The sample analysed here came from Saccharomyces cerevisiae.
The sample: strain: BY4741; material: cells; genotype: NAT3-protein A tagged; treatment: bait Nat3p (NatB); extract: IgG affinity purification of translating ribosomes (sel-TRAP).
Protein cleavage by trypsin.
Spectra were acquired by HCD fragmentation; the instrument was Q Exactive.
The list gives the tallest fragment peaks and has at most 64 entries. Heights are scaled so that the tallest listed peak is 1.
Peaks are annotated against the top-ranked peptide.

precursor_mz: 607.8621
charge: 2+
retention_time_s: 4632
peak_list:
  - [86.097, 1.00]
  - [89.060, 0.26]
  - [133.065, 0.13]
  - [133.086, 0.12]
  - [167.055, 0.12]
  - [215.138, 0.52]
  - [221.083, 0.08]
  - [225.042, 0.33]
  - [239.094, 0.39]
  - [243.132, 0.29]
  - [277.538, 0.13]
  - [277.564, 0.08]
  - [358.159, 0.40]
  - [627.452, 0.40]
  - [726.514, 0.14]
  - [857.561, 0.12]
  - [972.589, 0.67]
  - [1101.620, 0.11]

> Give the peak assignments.
  86.097 imm L/I
  215.138 a2
  243.132 b2
  358.159 b3
  627.452 y5
  726.514 y6
  857.561 y7
  972.589 y8
  1101.620 y9

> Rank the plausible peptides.
  IEDMVLLLLR | very high